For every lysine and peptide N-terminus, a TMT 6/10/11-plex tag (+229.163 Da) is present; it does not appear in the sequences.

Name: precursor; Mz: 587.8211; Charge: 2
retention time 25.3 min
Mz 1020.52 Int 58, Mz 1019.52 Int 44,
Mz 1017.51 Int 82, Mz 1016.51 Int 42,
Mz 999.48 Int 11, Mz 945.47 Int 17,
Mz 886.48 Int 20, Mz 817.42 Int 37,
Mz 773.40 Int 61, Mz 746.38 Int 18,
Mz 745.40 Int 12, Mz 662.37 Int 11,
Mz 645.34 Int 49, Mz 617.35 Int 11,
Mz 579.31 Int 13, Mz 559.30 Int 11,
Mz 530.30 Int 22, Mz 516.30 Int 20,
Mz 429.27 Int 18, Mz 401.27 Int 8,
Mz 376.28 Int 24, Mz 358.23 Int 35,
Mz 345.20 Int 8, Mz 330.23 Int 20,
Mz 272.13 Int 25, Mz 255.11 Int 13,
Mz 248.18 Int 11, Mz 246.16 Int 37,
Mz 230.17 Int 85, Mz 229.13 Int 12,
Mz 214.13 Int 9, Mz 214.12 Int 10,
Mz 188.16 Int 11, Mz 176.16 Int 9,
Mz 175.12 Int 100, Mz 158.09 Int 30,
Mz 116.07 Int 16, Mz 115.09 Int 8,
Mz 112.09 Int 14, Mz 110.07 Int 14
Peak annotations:
y1 +R	175.12
y4 +QLN	530.30
y6 +SE	746.38
y7 +A	817.42
b1 +Q	358.23
b2 +A	429.27
b3 +S	516.30
b4 +E	645.34
b5 +Q	773.40
b6 +L	886.48
y1-NH3	158.09
y2-NH3	272.13
a1	330.23
a2	401.27
a4	617.35
a5	745.40
precursor-NH3 2+	579.31
immonium R-NH3	112.09
intact tag	230.17
Suggested sequence: QASEQLNR - very high, 99%
Formula: C45[13C]4H84N15[15N]O17
Theoretical neutral mass: 1173.6305 Da
Precursor mass error: -2.4 ppm
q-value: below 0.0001
Organism: Equus caballus
Measured neutral mass: 1173.628 Da
Order taken from the database: none

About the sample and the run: Organism(s): Equus caballus. Conditions of this sample: strain: Warmblood; material: gluteus medius muscle; mixed groups: myofibrillar myopathy and control horses in one TMT10 set; extract: RIPA buffer protein extract, tryptic peptides. Protease: trypsin. Mass spectrometer used: Q Exactive HF.